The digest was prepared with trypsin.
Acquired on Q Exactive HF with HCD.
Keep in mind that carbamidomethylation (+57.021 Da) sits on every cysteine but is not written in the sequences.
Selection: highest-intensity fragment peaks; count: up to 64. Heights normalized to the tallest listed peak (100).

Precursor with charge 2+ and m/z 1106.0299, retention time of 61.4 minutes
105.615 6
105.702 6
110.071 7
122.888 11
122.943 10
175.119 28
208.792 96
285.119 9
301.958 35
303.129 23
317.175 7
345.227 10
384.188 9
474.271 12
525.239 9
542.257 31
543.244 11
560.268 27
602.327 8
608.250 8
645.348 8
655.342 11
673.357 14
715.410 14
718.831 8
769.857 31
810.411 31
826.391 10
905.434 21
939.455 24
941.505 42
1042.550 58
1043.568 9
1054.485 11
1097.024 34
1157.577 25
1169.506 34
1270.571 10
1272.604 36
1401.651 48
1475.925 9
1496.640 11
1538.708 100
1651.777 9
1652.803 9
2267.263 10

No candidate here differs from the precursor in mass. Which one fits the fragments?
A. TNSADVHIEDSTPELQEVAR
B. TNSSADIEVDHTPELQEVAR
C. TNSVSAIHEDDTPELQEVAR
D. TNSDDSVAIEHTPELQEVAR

Choice C, TNSVSAIHEDDTPELQEVAR. The counts of b and y ions that match are 11 for A, 11 for B, 24 for C and 11 for D.

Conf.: very high
Fragment annotation: imm(H) 110.071, y1 175.119, b3-H2O 285.119, b3 303.129, y3 345.227, b4-H2O 384.188, y4 474.271, b6-H2O 542.257, b6-NH3 543.244, b6 560.268, y5 602.327, b7-H2O 655.342, b7 673.357, y6 715.410, y13++ 769.857, b8 810.411, y14++ 826.391, y16++ 905.434, b9 939.455, y8 941.505, y9 1042.550, b10 1054.485, precursor-H2O++ 1097.024, y10 1157.577, b11 1169.506, b12 1270.571, y11 1272.604, y12 1401.651, b14 1496.640, y13 1538.708, y14 1651.777